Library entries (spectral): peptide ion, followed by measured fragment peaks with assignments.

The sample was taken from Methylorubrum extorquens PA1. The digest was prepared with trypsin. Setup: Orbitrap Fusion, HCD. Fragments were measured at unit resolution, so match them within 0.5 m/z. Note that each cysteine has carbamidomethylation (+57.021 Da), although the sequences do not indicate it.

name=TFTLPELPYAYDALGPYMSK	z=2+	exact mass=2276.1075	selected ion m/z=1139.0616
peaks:
• 187.17 / 6
• 199.18 / 7
• 215.12 / 4
• 221.08 / 32 a2
• 227.10 / 45
• 228.10 / 4
• 231.11 / 4 b2-H2O
• 234.20 / 8 y2
• 249.08 / 37 b2
• 250.12 / 4
• 261.09 / 4
• 306.07 / 7
• 312.13 / 5
• 314.26 / 4
• 318.13 / 4
• 322.20 / 5 a3
• 332.07 / 100 b3-H2O
• 333.08 / 21
• 340.17 / 42
• 341.24 / 6
• 350.11 / 56 b3
• 351.12 / 11 b3 iso1
• 365.06 / 4 y3
• 417.17 / 11
• 418.23 / 5
• 423.19 / 10
• 427.28 / 5
• 435.31 / 6 a4
• 441.16 / 6
• 445.23 / 27 b4-H2O
• 446.27 / 6
• 463.22 / 9 b4
• 536.32 / 4
• 619.51 / 4
• 625.37 / 9 y5
• 653.33 / 5
• 671.38 / 13 b6-H2O
• 672.34 / 7
• 682.34 / 21 y6
• 683.40 / 9 y6 iso1
• 689.48 / 5 b6
• 738.67 / 8 y13++
• 766.49 / 5
• 774.59 / 4 a7
• 784.47 / 9 b7-H2O
• 785.56 / 5 b7-H2O iso1
• 795.36 / 14 y7
• 795.98 / 3
• 802.54 / 4 b7
• 866.48 / 9 y8
• 867.41 / 5 y8 iso1
• 908.43 / 23 y16++
• 964.89 / 5
• 981.59 / 5 y9
• 982.59 / 3 y9 iso1
• 1144.61 / 6 y10
• 1145.58 / 6
• 1215.61 / 4 y11
• 1216.64 / 4
• 1475.71 / 28 y13
• 1476.72 / 34
• 1477.68 / 7
• 1589.74 / 4
• 1815.85 / 7
Confidence: 0.99

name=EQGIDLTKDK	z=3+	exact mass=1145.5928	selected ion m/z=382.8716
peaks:
• 120.19 / 32
• 129.17 / 81 y1-H2O
• 130.20 / 15
• 136.21 / 44
• 143.19 / 89
• 147.18 / 15 y1
• 158.10 / 8
• 171.15 / 11
• 175.10 / 20
• 187.17 / 5
• 195.16 / 15
• 201.10 / 15
• 212.25 / 17
• 215.20 / 7
• 223.03 / 10
• 229.20 / 11
• 230.13 / 25 a2
• 233.14 / 36
• 234.19 / 5
• 235.17 / 41
• 240.02 / 15 b2-H2O
• 241.14 / 9
• 244.15 / 8 y2-H2O
• 254.09 / 5
• 261.10 / 8
• 262.08 / 29 y2
• 263.10 / 7
• 275.88 / 7
• 286.18 / 17
• 287.15 / 7
• 297.03 / 12
• 303.17 / 35 y5++
• 333.90 / 7
• 345.28 / 7
• 351.21 / 18
• 360.03 / 14
• 360.67 / 12 y6++
• 365.14 / 28
• 366.11 / 6
• 371.35 / 9
• 372.21 / 8
• 387.15 / 6
• 390.24 / 17 y3
• 397.17 / 9
• 432.21 / 13
• 445.54 / 13 y8++
• 468.25 / 6
• 473.27 / 8 y4-H2O
• 486.30 / 13
• 491.26 / 52 y4
• 492.19 / 12 y4 iso1
• 500.92 / 15
• 503.27 / 100
• 504.23 / 27
• 505.20 / 10
• 508.50 / 5
• 573.29 / 10
• 586.54 / 7
• 602.43 / 11
• 604.43 / 20 y5
• 650.32 / 32
• 651.39 / 9
• 719.47 / 41 y6
• 720.46 / 19 y6 iso1
Confidence: 0.99

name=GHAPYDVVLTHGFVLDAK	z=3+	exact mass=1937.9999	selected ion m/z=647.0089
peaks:
• 110.27 / 11 imm. H
• 120.24 / 8 imm. F
• 129.12 / 14 y1-H2O
• 130.14 / 13
• 136.07 / 10 imm. Y
• 147.20 / 8 y1
• 167.19 / 12 a2 or y3++
• 178.08 / 9
• 195.08 / 100 b2
• 218.09 / 39 y2
• 221.20 / 7
• 237.25 / 9
• 248.32 / 14
• 266.14 / 39 b3
• 317.18 / 8
• 345.56 / 7
• 375.92 / 8
• 441.35 / 12
• 443.99 / 26 y8++
• 447.25 / 10
• 448.33 / 9
• 452.83 / 10
• 460.35 / 10
• 474.22 / 9
• 476.68 / 9 b9++
• 487.59 / 8
• 527.95 / 7
• 537.35 / 8
• 574.54 / 8
• 604.78 / 10
• 611.04 / 9
• 621.55 / 11
• 635.76 / 34
• 637.64 / 19
• 638.29 / 10
• 649.19 / 8
• 650.57 / 12
• 666.21 / 9
• 693.65 / 7
• 719.16 / 8
• 740.43 / 14 b7
• 749.63 / 16 y7
• 750.73 / 12
• 762.64 / 12
• 764.72 / 13
• 765.46 / 10
• 789.38 / 8 y14++
• 837.85 / 28 y15++
• 839.26 / 8 b8
• 840.39 / 10
• 852.37 / 7 b16-H2O++
• 864.60 / 11
• 873.24 / 39 y16++
• 874.30 / 9
• 884.63 / 9
• 886.58 / 11 y8
• 887.51 / 8 y8 iso1
• 897.72 / 7
• 904.57 / 8
• 967.88 / 10
• 987.67 / 12 y9
• 1065.61 / 11
• 1100.92 / 14
• 1199.71 / 8 y11
Confidence: 0.99

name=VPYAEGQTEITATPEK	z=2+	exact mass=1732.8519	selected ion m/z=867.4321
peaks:
• 136.21 / 26 imm. Y
• 147.21 / 19 y1
• 170.05 / 14
• 197.15 / 29 b2
• 204.19 / 19
• 227.07 / 11
• 268.94 / 20
• 272.04 / 20
• 317.76 / 45
• 332.18 / 23 a3
• 360.13 / 22 b3
• 367.15 / 19
• 373.18 / 100 y3
• 374.02 / 14 y3 iso1
• 431.14 / 31 b4
• 461.25 / 16
• 474.19 / 15 y4
• 482.26 / 17
• 499.22 / 14
• 513.33 / 25
• 521.83 / 23
• 537.31 / 13
• 560.28 / 38 b5
• 566.87 / 18
• 568.98 / 21
• 595.29 / 14
• 606.33 / 12
• 616.73 / 26
• 634.41 / 49
• 635.32 / 18
• 636.15 / 15
• 646.34 / 21 y6
• 682.23 / 15
• 723.86 / 14
• 737.48 / 11
• 769.70 / 12 y14++
• 802.27 / 12
• 803.50 / 12
• 805.16 / 16
• 809.12 / 25
• 817.95 / 85 y15++
• 837.30 / 12
• 840.18 / 11
• 846.20 / 13
• 850.38 / 12
• 858.25 / 32 p-H2O++
• 859.10 / 21
• 862.75 / 16
• 944.73 / 11
• 954.68 / 12
• 989.48 / 14 y9
• 1048.53 / 13
• 1073.65 / 14
• 1117.52 / 13 y10
• 1133.61 / 13
• 1173.46 / 12
• 1174.69 / 56 y11
• 1303.56 / 23 y12
• 1304.68 / 14 y12 iso1
• 1367.71 / 25
• 1368.68 / 20
• 1374.74 / 33 y13
• 1375.82 / 15 y13 iso1
• 1537.87 / 18 y14
Confidence: 0.99